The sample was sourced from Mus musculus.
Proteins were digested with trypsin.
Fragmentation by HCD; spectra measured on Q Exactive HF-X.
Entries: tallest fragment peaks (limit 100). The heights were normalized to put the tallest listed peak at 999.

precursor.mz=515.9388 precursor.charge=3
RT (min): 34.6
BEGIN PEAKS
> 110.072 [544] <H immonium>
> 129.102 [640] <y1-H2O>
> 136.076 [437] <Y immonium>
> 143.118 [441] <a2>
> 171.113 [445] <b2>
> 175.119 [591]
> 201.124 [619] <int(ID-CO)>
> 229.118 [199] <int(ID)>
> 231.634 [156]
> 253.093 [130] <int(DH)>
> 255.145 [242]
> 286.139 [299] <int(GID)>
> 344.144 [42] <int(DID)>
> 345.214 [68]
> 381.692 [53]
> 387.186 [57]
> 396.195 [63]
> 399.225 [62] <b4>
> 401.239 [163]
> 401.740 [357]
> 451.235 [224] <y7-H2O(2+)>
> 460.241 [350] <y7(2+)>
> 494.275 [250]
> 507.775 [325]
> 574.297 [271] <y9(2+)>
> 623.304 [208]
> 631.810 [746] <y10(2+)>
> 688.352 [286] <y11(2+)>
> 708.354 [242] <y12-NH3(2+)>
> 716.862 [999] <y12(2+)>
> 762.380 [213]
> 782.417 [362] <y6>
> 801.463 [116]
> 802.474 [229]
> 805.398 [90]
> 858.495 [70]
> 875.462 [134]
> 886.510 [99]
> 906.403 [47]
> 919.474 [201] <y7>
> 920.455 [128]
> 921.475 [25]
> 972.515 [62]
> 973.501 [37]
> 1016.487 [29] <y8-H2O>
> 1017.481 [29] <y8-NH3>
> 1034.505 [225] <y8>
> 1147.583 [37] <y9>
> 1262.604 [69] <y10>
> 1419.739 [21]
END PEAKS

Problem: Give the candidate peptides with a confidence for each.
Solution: LGIDIDHTQSYRK
Match confidence: very strong, 99%
Competing matches: none

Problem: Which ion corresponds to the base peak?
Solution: m/z 716.862 corresponds to y12(2+), i.e. the last 12 residues (GIDIDHTQSYRK), charge 2+.

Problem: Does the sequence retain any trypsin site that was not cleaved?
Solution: Number missed: 1, directly after R12.